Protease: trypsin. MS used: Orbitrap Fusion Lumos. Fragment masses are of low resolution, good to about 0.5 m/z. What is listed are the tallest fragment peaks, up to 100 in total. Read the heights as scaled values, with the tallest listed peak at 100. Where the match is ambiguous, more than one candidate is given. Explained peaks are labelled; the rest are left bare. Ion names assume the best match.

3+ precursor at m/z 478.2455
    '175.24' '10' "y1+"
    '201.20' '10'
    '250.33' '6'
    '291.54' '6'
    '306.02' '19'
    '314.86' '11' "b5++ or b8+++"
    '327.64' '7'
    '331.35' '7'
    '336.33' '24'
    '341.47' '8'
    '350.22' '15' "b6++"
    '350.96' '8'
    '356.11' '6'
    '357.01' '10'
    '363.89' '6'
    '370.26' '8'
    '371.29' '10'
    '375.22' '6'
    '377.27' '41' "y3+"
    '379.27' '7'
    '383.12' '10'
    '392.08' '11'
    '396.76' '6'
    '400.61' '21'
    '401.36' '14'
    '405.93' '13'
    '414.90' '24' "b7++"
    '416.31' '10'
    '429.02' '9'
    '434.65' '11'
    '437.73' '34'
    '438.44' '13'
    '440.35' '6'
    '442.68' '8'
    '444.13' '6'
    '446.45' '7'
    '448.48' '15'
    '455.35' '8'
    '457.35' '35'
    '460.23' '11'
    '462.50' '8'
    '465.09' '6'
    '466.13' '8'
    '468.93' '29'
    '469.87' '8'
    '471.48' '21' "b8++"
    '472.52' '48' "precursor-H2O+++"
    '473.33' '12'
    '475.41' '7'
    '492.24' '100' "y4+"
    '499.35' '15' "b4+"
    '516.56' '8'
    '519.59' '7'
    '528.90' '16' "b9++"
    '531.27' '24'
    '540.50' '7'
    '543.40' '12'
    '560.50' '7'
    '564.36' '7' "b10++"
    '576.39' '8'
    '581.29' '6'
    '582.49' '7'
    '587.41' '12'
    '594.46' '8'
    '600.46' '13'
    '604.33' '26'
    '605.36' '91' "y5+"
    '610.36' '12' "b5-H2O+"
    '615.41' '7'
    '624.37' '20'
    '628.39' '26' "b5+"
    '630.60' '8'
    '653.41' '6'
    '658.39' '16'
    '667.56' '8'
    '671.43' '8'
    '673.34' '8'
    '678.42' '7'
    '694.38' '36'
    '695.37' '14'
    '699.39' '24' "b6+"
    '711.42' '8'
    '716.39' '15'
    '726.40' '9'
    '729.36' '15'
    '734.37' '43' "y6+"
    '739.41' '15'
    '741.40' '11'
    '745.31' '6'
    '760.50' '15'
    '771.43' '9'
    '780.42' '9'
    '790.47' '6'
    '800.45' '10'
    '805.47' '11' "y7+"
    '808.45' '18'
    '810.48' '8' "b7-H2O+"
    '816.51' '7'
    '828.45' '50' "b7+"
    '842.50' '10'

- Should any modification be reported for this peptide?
  None to report.

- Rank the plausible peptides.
  VRKDEAELDAMR
Reliability: 99%

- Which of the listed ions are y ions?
  y1, y3, y4, y5, y6 and y7.

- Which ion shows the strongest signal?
  The peak at m/z 492.24 is the ion y4+, which here means the last 4 residues (DAMR), charge 1+.

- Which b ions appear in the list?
  b4, b5, b6, b7, b8, b9 and b10.

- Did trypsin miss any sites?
  The peptide has 2, after R2 and K3.